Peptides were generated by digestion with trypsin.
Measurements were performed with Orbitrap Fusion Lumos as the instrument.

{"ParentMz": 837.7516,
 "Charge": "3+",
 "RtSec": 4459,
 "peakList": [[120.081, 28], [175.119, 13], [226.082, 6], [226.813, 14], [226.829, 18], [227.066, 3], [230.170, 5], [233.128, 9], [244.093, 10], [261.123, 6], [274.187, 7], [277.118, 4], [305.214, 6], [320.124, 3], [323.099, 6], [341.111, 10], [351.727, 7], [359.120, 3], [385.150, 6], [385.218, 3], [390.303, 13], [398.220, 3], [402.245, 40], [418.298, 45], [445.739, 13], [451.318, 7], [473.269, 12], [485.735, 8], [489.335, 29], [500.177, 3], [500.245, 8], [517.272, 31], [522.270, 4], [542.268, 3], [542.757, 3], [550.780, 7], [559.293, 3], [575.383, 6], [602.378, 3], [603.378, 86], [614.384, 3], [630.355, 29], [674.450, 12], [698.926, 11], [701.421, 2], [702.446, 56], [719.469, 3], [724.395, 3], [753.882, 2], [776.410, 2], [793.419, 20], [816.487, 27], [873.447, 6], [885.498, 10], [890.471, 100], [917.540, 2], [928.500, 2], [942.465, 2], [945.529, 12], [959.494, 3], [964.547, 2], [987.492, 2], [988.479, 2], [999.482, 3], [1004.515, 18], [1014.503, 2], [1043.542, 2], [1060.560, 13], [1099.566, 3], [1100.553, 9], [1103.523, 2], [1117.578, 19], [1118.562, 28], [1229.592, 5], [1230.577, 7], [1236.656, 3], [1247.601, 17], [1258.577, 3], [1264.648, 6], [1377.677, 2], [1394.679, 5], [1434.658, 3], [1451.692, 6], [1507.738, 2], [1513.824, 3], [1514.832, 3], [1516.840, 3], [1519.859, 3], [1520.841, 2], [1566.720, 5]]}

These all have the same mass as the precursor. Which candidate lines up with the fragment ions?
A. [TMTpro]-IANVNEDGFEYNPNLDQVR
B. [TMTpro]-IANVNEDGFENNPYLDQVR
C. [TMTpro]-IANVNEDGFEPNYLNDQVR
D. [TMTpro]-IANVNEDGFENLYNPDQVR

B
b and y ions matched to peaks: 19 for A, 24 for B, 18 for C and 20 for D.

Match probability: 99%
Ion assignments: 175.119 is y1; 274.187 is y2; 402.245 is y3; 517.272 is y4; 630.355 is y5; 793.419 is y6; 890.471 is y7; 445.739 is y7 2+; 1004.515 is y8; 1118.562 is y9; 1247.601 is y10; 1394.679 is y11; 1451.692 is y12; 1566.720 is y13; 418.298 is b1; 489.335 is b2; 603.378 is b3; 702.446 is b4; 816.487 is b5; 945.529 is b6; 1060.560 is b7; 1117.578 is b8; 1264.648 is b9; 1507.738 is b11; 385.218 is y3-NH3; 500.245 is y4-NH3; 873.447 is y7-NH3; 987.492 is y8-NH3; 550.780 is y9-H2O 2+; 1229.592 is y10-H2O; 1230.577 is y10-NH3; 1434.658 is y12-NH3; 928.500 is b6-NH3; 1099.566 is b8-H2O; 1100.553 is b8-NH3; 390.303 is a1; 575.383 is a3; 674.450 is a4; 917.540 is a6; 1236.656 is a9; 226.082 is int NE-H2O; 233.128 is int PY-CO; 244.093 is int NE; 261.123 is int PY; 277.118 is int FE; 320.124 is int DGF; 341.111 is int NED-H2O; 359.120 is int NED; 120.081 is F immonium; 305.214 is tag ion